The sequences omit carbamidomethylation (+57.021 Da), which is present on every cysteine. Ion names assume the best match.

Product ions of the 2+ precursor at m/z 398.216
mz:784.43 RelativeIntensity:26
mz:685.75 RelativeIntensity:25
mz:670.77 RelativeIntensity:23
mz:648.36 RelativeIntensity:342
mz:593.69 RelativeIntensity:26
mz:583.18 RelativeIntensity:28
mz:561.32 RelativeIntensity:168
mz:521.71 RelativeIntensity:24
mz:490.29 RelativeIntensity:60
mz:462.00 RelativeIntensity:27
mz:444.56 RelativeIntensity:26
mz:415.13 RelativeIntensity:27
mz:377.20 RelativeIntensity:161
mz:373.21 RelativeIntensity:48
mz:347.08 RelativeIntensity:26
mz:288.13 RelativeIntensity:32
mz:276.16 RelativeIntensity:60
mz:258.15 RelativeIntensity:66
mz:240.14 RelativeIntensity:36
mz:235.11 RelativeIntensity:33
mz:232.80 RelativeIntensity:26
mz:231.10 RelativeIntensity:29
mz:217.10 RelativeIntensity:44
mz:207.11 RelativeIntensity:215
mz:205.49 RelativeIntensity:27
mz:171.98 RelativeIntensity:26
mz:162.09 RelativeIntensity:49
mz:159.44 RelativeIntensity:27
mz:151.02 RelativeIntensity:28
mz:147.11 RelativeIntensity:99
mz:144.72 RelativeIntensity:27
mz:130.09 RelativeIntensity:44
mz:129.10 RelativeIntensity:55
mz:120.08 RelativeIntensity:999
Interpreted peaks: {"Imm-F": 120.08, "y1-H2O": 129.10, "y1-NH3": 130.09, "y1": 147.11, "a2": 207.11, "b2-H2O": 217.10, "int(TE)": 231.10, "b2": 235.11, "y2-H2O": 258.15, "y2": 276.16, "b3-H2O": 288.13, "int(SAIT)": 373.21, "y3": 377.20, "y4": 490.29, "y5": 561.32, "y6": 648.36}
Leading candidate: FSAITEK
Conf.: 0.99
Modified residues: none
Monoisotopic mass: 794.4174 Da
Matched intensity: 83%
Bonds covered: 6 of 6
Protein: DNA topoisomerase (LOC113499814, A0A7E5W654)
Residues: 151-157
Neutral mass: 794.417 Da

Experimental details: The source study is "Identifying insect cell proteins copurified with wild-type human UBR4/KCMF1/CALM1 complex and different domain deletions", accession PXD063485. The sample was taken from Trichoplusia ni. The sample: strain: High Five cells; material: purified recombinant human UBR4/KCMF1/CALM1 complex with copurified insect proteins; extract: HisTrap affinity and size-exclusion purification. Digest: trypsin. Fragmentation was carried out by HCD, with Orbitrap Exploris 480 as the instrument.